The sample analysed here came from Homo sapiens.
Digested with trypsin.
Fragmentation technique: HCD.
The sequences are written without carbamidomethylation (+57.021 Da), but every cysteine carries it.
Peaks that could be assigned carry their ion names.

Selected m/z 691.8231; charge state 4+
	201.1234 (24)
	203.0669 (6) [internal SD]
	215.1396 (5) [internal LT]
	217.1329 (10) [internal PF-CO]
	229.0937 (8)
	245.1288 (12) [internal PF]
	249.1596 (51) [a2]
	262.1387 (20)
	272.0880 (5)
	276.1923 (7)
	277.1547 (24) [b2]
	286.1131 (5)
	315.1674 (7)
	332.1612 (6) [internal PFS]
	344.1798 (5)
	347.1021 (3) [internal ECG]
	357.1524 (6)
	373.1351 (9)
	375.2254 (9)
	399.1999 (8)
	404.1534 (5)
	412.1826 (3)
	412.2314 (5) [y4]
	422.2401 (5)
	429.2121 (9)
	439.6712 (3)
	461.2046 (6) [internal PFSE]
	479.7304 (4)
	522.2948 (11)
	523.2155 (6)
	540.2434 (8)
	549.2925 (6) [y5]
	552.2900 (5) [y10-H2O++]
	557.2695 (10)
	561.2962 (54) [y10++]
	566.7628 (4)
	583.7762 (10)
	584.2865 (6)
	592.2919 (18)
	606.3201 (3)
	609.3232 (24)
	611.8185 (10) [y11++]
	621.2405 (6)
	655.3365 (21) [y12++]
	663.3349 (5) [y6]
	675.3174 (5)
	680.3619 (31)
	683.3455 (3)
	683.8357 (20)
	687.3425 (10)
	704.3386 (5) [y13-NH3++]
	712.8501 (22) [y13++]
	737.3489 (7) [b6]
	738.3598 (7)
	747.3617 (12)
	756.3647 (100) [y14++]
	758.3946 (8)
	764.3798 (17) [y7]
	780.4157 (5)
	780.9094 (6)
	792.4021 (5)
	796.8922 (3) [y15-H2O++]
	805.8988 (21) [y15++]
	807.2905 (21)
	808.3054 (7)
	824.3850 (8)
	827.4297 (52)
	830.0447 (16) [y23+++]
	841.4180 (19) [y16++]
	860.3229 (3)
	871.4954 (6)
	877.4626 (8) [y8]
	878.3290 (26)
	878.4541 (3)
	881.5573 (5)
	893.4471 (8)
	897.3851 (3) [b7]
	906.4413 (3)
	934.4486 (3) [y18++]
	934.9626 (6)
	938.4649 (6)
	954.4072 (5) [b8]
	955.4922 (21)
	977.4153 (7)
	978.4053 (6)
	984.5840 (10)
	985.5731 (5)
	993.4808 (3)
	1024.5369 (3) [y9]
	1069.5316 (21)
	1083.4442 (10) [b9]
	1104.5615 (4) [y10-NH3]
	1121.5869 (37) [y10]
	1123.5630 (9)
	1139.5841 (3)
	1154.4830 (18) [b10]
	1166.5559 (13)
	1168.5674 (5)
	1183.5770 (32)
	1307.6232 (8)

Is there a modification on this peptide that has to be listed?
None to report.

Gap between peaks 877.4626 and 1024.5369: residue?
Gap 147.0743: phenylalanine (F), residue mass 147.0684.

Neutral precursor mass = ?
2763.263 Da, from (m/z − 1.00728) × 4.

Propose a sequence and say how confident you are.
* LYPFSECGEAVSDSTPFLTNHGAHK | 0.99

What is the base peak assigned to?
For m/z 756.3647, the assignment is y14++: the last 14 residues (SDSTPFLTNHGAHK), charge 2+.

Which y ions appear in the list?
y4, y5, y6, y7, y8, y9, y10, y11, y12, y13, y14, y15, y16, y18 and y23.

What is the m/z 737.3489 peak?
At m/z 737.3489: b6, corresponding to the first 6 residues (LYPFSE), charge 1+.

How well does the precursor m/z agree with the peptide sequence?
The error is +1.2 ppm relative to the theoretical m/z of 691.8222.